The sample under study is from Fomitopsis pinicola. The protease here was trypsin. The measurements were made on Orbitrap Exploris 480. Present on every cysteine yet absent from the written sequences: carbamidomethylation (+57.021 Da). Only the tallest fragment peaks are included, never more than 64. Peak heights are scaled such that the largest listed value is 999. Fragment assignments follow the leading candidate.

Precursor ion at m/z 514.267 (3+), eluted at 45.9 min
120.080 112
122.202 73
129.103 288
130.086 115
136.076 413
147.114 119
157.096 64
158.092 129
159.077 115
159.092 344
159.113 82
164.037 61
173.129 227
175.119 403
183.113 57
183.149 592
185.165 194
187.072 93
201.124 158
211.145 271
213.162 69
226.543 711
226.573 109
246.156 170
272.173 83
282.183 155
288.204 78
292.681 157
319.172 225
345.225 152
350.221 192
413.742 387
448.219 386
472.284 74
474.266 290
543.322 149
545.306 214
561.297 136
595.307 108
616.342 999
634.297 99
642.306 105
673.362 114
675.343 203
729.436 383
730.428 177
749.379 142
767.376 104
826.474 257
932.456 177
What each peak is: 175.119 is y1, 319.172 is y3, 448.219 is y4, 561.297 is y5, 675.343 is y6, 201.124 is b2, 595.307 is b5, 767.376 is b7, 158.092 is y1-NH3, 183.113 is b2-H2O, 749.379 is b7-H2O, 173.129 is a2, 159.092 is imm W
Interpretation: SLWHATAVNIESGR
Certainty: almost certain
PTMs: none
Chemical formula: C67H105N21O21
Protein match: Uncharacterized protein (FOMPIDRAFT_1047647, S8EH59)
Residues: 12-25
Order taken from the database: S1-L2, W3-A5, T6-A7, S12-G13